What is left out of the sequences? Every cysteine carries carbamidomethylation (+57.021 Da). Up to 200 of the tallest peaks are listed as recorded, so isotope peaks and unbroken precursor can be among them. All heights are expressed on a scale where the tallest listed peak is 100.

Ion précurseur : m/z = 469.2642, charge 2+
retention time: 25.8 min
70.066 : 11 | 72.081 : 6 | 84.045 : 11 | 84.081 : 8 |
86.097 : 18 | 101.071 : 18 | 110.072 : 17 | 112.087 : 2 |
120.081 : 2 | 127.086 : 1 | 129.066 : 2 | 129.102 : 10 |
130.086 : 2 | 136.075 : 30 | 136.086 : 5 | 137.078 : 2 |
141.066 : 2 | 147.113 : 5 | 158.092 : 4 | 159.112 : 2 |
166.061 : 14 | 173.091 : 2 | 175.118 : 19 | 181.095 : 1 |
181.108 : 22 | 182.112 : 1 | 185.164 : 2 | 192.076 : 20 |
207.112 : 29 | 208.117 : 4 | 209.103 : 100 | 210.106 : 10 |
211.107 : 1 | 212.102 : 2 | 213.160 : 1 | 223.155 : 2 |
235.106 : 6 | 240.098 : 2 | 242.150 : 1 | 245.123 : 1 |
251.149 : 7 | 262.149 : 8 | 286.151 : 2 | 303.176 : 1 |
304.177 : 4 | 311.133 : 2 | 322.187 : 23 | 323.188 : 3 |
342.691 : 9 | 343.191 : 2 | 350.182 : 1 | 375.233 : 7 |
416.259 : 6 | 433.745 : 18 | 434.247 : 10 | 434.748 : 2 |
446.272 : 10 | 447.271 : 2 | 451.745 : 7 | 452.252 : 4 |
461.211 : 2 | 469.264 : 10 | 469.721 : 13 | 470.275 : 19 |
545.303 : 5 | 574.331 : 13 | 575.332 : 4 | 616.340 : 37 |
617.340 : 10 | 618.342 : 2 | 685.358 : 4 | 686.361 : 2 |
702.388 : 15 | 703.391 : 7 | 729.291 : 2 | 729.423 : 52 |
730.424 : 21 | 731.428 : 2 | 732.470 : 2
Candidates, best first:
  AHLAELQR	0.99
PTMs: none
Formula: C40H68N14O12
Theoretical neutral mass: 936.5141 Da
Mass error: -0.3 ppm
Share of listed intensity explained: 59%
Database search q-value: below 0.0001
Species: Homo sapiens
Measured neutral mass: 936.514 Da
Order not fixed by the main ion series: none
Fragment annotation:
84.045 → E-18 immonium
86.097 → L/I immonium
101.071 → Q immonium
110.072 → H immonium
112.087 → R-17 immonium
158.092 → y1-17
175.118 → y1
181.108 → a2
182.112 → a2 iso1
209.103 → b2
210.106 → b2 iso1
223.155 → internal HL-28
242.150 → internal LQ
251.149 → internal HL
286.151 → y2-17
303.176 → y2
304.177 → b3-18
322.187 → b3
323.188 → b3 iso1
416.259 → y3
433.745 → y7^2
434.247 → y7^2 iso1
434.748 → y7^2 iso2
469.264 → precursor^2
545.303 → y4
616.340 → y5
617.340 → y5 iso1
618.342 → y5 iso2
729.423 → y6
730.424 → y6 iso1
731.428 → y6 iso2

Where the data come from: Organism(s): Homo sapiens. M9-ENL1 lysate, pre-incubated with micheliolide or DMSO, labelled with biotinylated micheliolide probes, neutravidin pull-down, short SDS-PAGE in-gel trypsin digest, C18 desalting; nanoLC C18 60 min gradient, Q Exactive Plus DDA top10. Recorded for this sample: strain: M9-ENL1; material: cell lysate; extract: neutravidin pull-down with biotinylated micheliolide probe. The protease used was trypsin. MS instrument: Q Exactive Plus | fragmentation: HCD.